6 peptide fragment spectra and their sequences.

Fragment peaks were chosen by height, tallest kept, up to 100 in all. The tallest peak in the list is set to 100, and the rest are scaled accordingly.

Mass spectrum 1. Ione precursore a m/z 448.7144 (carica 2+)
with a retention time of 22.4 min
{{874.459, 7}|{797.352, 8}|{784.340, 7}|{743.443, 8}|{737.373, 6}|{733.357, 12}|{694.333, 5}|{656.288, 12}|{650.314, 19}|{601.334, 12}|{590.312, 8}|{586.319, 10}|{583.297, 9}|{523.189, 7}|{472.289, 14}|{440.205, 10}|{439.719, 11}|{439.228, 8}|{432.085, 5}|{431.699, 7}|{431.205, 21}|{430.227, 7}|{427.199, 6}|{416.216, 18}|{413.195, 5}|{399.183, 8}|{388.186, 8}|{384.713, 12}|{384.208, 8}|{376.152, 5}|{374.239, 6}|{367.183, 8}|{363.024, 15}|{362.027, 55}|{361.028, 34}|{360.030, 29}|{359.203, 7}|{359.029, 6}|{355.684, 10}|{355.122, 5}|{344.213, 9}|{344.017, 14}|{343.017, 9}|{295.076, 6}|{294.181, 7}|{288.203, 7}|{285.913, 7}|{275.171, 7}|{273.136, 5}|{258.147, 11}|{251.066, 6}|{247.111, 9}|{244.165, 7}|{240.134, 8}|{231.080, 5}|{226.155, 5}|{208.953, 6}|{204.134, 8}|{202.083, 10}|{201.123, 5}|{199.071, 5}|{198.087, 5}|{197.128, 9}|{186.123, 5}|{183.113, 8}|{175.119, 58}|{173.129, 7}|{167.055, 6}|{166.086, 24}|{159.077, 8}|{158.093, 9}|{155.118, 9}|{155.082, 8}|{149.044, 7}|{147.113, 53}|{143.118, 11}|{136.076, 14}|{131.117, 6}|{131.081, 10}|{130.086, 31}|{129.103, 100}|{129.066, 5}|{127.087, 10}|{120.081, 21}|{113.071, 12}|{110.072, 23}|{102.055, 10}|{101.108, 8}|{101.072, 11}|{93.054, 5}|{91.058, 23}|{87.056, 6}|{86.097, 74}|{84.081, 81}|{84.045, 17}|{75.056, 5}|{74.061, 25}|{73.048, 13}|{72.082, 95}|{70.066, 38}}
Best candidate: VM[Oxidation]M[Oxidation]EVQK
Confidence in the match: 0.98
Also possible: none close
PTMs: oxidation on M2 and oxidation on M3
Elemental formula: C36H65N9O13S2
From protein: Mediator of RNA polymerase II transcription subunit 7 (MED7, O43513)
Position in protein: 137-143
Taxon: Homo sapiens
Ion assignments:
72.08: imm. V
84.05: imm. E-H2O
84.08: imm. K-NH3
101.07: imm. Q
101.11: imm. K
102.06: imm. E
129.10: y1-H2O
130.09: y1-NH3
147.11: y1
183.11: b2-CH4SO
247.11: b2
258.15: y2-NH3
275.17: y2
367.18: y6-CH4SO 2+
374.24: y3
399.18: y6 2+
440.21: parent-NH3 2+
523.19: b4
586.32: y5-CH4SO
650.31: y5
733.36: y6-CH4SO
797.35: y6

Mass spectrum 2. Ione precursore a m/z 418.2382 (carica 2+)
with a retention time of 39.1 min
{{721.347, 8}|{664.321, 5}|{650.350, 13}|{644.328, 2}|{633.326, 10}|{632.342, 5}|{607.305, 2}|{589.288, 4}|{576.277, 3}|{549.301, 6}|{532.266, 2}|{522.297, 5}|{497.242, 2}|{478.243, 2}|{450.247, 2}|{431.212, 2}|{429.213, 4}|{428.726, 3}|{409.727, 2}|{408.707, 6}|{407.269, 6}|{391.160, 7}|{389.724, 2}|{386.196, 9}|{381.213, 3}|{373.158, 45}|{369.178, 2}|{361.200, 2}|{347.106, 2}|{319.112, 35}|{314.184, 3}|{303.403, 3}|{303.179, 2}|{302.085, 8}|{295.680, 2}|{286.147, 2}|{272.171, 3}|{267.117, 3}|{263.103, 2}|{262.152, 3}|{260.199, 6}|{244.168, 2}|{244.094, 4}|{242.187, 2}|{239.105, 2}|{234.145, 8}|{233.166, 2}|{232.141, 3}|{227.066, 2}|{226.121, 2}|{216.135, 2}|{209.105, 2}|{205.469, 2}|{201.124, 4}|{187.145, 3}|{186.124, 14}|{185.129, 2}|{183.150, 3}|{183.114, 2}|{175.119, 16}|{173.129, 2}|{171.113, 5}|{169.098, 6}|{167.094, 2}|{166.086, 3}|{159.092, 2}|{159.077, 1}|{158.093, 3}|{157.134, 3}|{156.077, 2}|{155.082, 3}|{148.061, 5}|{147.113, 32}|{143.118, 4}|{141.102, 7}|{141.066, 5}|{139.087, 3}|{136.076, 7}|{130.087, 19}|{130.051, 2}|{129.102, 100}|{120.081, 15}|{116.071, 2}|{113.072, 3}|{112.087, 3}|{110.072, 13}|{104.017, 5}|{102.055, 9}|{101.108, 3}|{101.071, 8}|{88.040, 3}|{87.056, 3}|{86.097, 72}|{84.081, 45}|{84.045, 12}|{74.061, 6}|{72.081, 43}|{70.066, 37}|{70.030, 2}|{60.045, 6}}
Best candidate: GKQDFLK
Confidence in the match: 0.99
Also possible: none close
PTMs: none
Elemental formula: C38H62N10O11
Ion assignments:
84.05: imm. Q-NH3
84.08: imm. K-NH3
86.10: imm. L/I
88.04: imm. D
101.07: imm. Q
101.11: imm. K
120.08: imm. F
129.10: y1-H2O
130.09: y1-NH3
147.11: y1
169.10: b2-NH3
186.12: b2
242.19: y2-H2O
260.20: y2
314.18: b3
381.21: y6-NH3 2+
389.72: y6 2+
391.16: int. QDF
407.27: y3
409.73: parent-NH3 2+
429.21: b4
522.30: y4
576.28: b5
632.34: y5-H2O
633.33: y5-NH3
650.35: y5

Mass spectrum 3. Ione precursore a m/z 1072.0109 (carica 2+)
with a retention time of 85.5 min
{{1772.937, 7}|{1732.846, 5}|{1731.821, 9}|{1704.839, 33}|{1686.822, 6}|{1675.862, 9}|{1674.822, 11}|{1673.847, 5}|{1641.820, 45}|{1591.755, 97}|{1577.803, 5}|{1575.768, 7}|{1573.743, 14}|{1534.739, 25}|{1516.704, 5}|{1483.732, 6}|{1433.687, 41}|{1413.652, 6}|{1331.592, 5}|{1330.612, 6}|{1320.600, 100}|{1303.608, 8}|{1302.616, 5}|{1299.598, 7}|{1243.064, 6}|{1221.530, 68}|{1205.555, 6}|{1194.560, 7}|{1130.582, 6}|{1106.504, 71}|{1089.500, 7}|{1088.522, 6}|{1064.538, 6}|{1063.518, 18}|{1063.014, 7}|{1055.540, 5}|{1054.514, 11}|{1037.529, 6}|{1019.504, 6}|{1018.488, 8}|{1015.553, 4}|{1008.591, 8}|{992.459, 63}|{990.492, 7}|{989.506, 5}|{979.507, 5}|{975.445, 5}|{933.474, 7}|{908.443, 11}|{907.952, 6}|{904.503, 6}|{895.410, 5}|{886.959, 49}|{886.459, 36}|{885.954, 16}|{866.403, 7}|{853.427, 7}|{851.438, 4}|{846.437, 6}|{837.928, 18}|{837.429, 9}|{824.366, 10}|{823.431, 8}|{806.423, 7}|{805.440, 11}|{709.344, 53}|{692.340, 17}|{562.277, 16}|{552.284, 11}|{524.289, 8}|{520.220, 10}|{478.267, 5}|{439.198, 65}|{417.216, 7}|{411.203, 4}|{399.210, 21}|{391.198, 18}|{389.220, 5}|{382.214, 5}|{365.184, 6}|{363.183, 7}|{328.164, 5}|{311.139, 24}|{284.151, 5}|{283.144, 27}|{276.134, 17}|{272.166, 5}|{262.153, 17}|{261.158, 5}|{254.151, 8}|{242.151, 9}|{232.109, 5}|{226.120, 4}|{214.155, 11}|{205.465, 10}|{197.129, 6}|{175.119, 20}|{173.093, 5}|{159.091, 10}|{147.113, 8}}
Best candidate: YFQIGTIVDNPADFYHSR
Confidence in the match: 0.90
Also possible: none close
PTMs: none
Elemental formula: C99H139N25O29
From protein: Deoxynucleotidyltransferase terminal-interacting protein 2 (DNTTIP2, Q5QJE6)
Position in protein: 687-704
Taxon: Homo sapiens
Ion assignments:
175.12: y1
214.16: int. QI-CO
242.15: int. QI
262.15: y2
276.13: int. FQ
283.14: a2
311.14: b2
389.22: int. FQI
399.21: y3
411.20: a3
439.20: b3
524.29: a4
552.28: b4
562.28: y4
692.34: b6-H2O
709.34: y5
806.42: b7-NH3
823.43: b7
824.37: y6
895.41: y7
904.50: b8-H2O
907.95: y16-H2O 2+
908.44: y16-NH3 2+
975.45: y8-NH3
990.49: y17 2+
992.46: y8
1037.53: b9
1063.01: parent-H2O 2+
1063.52: parent-NH3 2+
1106.50: y9
1221.53: y10
1320.60: y11
1433.69: y12
1516.70: y13-H2O
1534.74: y13
1573.74: y14-H2O
1591.76: y14
1686.82: y15-H2O
1704.84: y15

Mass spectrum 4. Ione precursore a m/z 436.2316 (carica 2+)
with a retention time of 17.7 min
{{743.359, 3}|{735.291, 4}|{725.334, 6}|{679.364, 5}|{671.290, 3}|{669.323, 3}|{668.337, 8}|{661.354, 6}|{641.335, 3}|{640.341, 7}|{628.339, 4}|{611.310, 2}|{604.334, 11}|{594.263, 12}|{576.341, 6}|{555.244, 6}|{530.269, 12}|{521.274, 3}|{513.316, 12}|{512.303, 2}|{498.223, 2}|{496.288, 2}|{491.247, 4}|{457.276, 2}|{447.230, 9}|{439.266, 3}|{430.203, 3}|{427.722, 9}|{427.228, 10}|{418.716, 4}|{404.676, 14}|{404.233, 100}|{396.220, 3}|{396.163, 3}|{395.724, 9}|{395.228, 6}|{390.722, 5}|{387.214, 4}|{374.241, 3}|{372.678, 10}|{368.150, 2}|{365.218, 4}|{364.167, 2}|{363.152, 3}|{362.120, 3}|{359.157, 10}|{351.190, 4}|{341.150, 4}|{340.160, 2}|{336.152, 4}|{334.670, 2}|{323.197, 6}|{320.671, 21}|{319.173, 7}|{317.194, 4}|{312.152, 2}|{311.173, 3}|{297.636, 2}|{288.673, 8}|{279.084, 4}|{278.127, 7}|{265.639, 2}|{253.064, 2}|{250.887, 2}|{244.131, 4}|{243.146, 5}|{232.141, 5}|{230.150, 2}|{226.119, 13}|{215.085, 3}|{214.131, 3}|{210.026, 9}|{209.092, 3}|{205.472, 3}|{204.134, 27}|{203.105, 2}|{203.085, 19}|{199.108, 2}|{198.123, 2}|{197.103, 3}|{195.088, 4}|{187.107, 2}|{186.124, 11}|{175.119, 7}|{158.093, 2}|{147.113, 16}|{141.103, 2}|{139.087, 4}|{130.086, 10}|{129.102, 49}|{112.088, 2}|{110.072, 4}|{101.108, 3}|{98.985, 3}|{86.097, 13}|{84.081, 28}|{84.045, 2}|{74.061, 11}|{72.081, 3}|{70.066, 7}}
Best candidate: GRHM[Oxidation]GIGK
Confidence in the match: 0.99
Also possible: none close
PTMs: oxidation on M4
Elemental formula: C35H62N14O10S
From protein: Large ribosomal subunit protein eL19 (RPL19, P84098)
Position in protein: 73-80
Taxon: Homo sapiens
Ion assignments:
84.08: imm. K-NH3
86.10: imm. L/I
101.11: imm. K
110.07: imm. H
112.09: imm. R-NH3
129.10: y1-H2O
130.09: y1-NH3
147.11: y1
186.12: y2-H2O
187.11: y2-NH3
197.10: b2-NH3
204.13: y2
214.13: b2
278.13: b5 2+
323.20: a3
334.67: b6 2+
351.19: b3
374.24: y4
404.23: parent-CH4SO 2+
427.23: parent-H2O 2+
427.72: parent-NH3 2+
457.28: y5-CH4SO
491.25: b5-CH4SO
498.22: b4
521.27: y5
555.24: b5
604.33: b6-CH4SO
640.34: a6
661.35: b7-CH4SO
668.34: b6

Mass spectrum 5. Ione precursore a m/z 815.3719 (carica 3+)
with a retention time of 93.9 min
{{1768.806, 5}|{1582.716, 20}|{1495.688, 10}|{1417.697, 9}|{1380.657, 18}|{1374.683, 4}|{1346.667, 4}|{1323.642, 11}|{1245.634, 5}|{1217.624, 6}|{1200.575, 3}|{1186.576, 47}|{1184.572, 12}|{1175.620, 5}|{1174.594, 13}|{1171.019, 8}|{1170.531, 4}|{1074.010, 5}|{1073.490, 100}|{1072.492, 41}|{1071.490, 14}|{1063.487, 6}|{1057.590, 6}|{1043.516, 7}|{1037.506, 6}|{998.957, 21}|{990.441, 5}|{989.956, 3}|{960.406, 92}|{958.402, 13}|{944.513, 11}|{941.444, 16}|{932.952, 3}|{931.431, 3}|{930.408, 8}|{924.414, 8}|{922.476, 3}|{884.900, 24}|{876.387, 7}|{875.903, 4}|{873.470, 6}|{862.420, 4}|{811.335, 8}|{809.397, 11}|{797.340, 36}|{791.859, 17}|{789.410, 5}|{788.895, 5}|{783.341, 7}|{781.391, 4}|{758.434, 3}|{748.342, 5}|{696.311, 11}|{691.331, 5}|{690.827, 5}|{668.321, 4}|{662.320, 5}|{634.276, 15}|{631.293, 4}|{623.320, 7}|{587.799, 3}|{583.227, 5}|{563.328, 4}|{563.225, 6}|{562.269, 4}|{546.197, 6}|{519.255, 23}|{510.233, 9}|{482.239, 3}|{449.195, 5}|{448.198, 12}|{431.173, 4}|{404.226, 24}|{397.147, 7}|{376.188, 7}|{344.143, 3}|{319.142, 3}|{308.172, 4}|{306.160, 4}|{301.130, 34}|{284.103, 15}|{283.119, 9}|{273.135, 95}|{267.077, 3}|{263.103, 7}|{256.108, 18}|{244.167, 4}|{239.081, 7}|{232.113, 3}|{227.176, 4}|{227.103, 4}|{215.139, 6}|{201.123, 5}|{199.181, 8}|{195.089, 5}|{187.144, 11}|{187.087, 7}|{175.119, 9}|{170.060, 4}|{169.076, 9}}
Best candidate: NWFDLWSDGHLIYYDDQTR
Confidence in the match: 0.98
Also possible: none close
PTMs: none
Elemental formula: C113H150N28O34
From protein: Pleckstrin homology domain-containing family B member 2 (PLEKHB2, Q96CS7)
Position in protein: 22-40
Taxon: Homo sapiens
Ion assignments:
175.12: y1
195.09: int. GH
199.18: int. LI-CO
227.18: int. LI
263.10: int. FD
273.14: a2
283.12: b2-H2O
284.10: b2-NH3
301.13: b2
308.17: int. GHL
376.19: int. FDL
397.15: int. SDGH
404.23: y3
431.17: b3-NH3
448.20: b3
519.26: y4
546.20: b4-NH3
562.27: int. WFDL
563.23: b4
634.28: y5
662.32: y10 2+
690.83: y11 2+
691.33: y11 2+ isotope
748.34: y12 2+
783.34: y13-NH3 2+
791.86: y13 2+
797.34: y6
875.90: y14-H2O 2+
876.39: y14-NH3 2+
884.90: y14 2+
941.44: y15 2+
960.41: y7
989.96: y16-H2O 2+
990.44: y16-NH3 2+
998.96: y16 2+
1063.49: y17-H2O 2+
1072.49: y17 2+
1073.49: y8
1186.58: y9
1323.64: y10
1380.66: y11
1495.69: y12
1582.72: y13
1768.81: y14

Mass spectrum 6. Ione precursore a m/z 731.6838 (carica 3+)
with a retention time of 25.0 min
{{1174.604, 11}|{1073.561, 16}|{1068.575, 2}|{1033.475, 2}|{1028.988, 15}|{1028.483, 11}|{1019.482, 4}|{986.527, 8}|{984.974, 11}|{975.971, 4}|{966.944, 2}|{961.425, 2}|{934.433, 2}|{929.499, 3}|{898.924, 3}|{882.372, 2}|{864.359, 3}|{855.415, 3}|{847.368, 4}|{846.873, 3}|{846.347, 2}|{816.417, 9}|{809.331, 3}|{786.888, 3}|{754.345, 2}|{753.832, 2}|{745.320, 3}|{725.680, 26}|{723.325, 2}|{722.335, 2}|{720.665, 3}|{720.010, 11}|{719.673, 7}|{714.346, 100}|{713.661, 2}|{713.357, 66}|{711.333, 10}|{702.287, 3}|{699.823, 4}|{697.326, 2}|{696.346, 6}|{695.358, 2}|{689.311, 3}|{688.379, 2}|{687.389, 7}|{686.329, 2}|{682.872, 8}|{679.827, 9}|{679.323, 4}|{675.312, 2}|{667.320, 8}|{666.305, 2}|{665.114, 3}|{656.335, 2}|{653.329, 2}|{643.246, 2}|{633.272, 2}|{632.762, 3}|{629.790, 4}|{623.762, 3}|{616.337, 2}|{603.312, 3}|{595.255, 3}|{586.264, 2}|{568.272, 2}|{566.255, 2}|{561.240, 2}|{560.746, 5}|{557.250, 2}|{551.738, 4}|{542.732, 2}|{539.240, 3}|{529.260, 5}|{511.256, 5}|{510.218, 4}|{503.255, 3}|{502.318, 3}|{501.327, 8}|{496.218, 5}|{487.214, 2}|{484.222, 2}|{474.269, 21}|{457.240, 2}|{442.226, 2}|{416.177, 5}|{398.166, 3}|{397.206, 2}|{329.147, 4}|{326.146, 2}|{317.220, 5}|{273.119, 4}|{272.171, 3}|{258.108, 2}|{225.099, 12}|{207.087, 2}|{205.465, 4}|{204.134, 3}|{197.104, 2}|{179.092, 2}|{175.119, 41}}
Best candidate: HSTASHSSSHTSGIEADTKPR
Confidence in the match: 0.99
Also possible: none close
PTMs: none
Elemental formula: C88H141N31O35
From protein: FERM domain-containing protein 6 (FRMD6, Q96NE9)
Position in protein: 384-404
Taxon: Homo sapiens
Ion assignments:
175.12: y1
197.10: a2
207.09: b2-H2O
225.10: b2
272.17: y2
326.15: b3
398.17: b8 2+
484.22: b5
510.22: b10 2+
551.74: b11-H2O 2+
560.75: b11 2+
595.26: b12-H2O 2+
616.34: y5
623.76: b13-H2O 2+
632.76: b13 2+
656.34: y12 2+
687.39: y6
689.31: b14 2+
725.68: parent-H2O 3+
753.83: b15 2+
786.89: y15 2+
816.42: y7
846.87: b17 2+
847.37: b17 2+ isotope
855.42: y16 2+
864.36: b9-H2O
882.37: b9
898.92: y17 2+
929.50: y8
934.43: y18 2+
961.43: b19 2+
975.97: y19-H2O 2+
984.97: y19 2+
986.53: y9
1019.48: y20-H2O 2+
1028.48: y20 2+
1028.99: y20 2+ isotope
1073.56: y10
1174.60: y11

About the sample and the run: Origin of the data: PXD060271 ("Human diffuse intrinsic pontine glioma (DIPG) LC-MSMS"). Sampled organism(s): Homo sapiens. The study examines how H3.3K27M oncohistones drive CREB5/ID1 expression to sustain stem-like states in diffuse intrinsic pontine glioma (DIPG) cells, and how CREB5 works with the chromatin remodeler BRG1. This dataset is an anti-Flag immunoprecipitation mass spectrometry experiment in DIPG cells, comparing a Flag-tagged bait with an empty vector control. The digesting enzyme was trypsin. Instrument: Q Exactive HF, HCD.